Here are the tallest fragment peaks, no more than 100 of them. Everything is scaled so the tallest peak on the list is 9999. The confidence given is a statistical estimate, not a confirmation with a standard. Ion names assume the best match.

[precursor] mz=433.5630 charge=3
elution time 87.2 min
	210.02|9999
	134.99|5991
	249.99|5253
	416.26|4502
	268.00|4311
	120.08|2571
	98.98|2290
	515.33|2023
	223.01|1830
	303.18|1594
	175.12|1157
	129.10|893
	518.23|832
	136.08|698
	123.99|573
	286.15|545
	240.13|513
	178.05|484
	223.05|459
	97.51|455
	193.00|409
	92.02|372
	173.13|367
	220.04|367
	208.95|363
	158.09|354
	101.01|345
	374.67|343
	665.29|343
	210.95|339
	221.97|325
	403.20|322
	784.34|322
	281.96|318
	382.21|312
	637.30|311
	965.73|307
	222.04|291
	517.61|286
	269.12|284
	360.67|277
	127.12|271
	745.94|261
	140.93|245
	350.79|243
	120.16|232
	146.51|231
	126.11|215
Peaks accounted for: {"y1": 175.12, "y2": 303.18, "y3": 416.26, "y4": 515.33, "y1-NH3": 158.09, "y2-NH3": 286.15, "b2-H2O": 240.13, "b3-H2O": 403.20, "b4-H2O": 518.23, "b5-H2O": 665.29, "imm F": 120.08, "imm Y": 136.08}
Candidates: {"EKYDFTVLQR": "90%"}
Modified residues: none
Formula: C59H91N15O18
Calculated mass: 1297.6667 Da
Intensity explained: 28%
Neutral mass: 1297.667 Da
Order taken from the database: E1-T6

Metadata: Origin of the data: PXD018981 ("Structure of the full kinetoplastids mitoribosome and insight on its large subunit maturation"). Species in the dataset: Leishmania tarentolae and Trypanosoma cruzi cruzi. Protein digestion was performed with trypsin. Note that the instrument was Q Exactive.